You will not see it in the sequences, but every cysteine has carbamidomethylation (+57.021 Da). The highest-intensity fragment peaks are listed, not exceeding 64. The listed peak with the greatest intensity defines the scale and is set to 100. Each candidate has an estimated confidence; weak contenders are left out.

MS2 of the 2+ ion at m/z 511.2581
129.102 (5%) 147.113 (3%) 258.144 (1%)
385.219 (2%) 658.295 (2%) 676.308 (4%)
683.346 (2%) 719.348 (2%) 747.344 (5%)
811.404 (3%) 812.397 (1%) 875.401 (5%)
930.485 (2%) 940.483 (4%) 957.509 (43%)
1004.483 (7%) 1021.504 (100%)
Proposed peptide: RLDGSM[Oxidation]AQK, probability 90%
Chemical formula: C40H72N14O15S
Explained intensity: 70%
Backbone bonds with an ion: 4 of 8
Source protein: Helicase-like transcription factor (HLTF, Q14527)
Measured neutral mass: 1020.502 Da
Peak assignments: 147.11 [y1] | 385.22 [b3] | 676.31 [b6] | 747.34 [b7] | 875.40 [b8] | 129.10 [y1-H2O] | 258.14 [y2-NH3] | 658.30 [b6-H2O] | 683.35 [b7-CH4SO] | 811.40 [b8-CH4SO] | 719.35 [a7] | 1021.50 [precursor]

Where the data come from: Organism(s): Homo sapiens. Sample conditions: strain: Jurkat; material: cells; health: T-cell acute lymphoblastic leukemia; treatment: lysis with Triton X-100; dose: 0.113% (w/v); detergent concentration: high relative to critical micelle concentration; extract: HLA class I immunoprecipitation (W6/32); fraction: pooled odd fractions. The peptides went into the measurement without being digested by a protease. MS instrument: Orbitrap Fusion Lumos.